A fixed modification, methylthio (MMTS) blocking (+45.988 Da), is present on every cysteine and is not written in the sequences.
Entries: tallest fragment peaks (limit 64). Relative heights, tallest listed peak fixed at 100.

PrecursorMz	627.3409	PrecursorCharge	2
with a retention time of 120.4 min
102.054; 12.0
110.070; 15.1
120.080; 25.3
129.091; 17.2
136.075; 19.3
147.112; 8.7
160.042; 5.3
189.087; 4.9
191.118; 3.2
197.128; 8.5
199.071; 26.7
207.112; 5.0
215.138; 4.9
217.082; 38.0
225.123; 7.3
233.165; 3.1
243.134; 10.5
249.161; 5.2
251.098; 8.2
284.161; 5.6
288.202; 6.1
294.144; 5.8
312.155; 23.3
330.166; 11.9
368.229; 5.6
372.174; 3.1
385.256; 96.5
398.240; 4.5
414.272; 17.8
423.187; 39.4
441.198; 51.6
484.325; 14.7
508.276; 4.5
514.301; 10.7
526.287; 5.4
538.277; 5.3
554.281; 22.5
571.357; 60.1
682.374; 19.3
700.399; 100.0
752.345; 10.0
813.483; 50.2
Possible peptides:
1. (pyro)-QLSELESVPLR [99%]
Mods: cyclisation to pyroglutamate on the N-terminus | Calculated mass: 1252.6663 Da | Mass error: +0.7 ppm | Share of listed intensity explained: 79% | Bonds covered: 8 of 10 | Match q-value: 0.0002 | Protein: KASH domain-containing protein (HPBE_LOCUS4197, A0A3P8AH06) | Location: 529-539 | Taxon: Heligmosomoides polygyrus | Measured neutral mass: 1252.667 Da | Order not fixed by the main ion series: Q1-L2, L10-R11
Annotated peaks: y6 (700.399), y3 (385.256), y5 (571.357), b4 (441.198), y7 (813.483), b4-H2O (423.187), int. SE (217.082), int. SE-H2O (199.071), b3 (312.155), b5 (554.281), y4 (484.325), E immonium (102.054), int. LSE (330.166), int. EL (243.134), b7-H2O (752.345), a2 (197.128), b2 (225.123), y2 (288.202), b3-H2O (294.144), y3-NH3 (368.229), a3 (284.161), a5 (526.287), b2-H2O (207.112), int. EL-CO (215.138), int. SE-CO (189.087), y7-H2O++ (398.240), int. ELE (372.174)

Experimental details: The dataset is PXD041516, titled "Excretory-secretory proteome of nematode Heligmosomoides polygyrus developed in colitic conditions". The sample was obtained from Heligmosomoides polygyrus bakeri. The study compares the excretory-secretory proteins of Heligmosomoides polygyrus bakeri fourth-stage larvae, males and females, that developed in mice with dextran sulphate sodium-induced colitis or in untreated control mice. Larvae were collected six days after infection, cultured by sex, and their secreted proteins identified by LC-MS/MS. L4 larvae collected 6 days post infection, cultured in vitro by sex; excretory-secretory proteins trypsin digested; LC-MS/MS on LTQ Orbitrap Elite (HCD); Mascot search against NCBInr Nematoda. Experimental condition: material: excretory-secretory products; time: L4 stage (6 days post infection). The digest was prepared with trypsin. Instrument | LTQ Orbitrap Elite.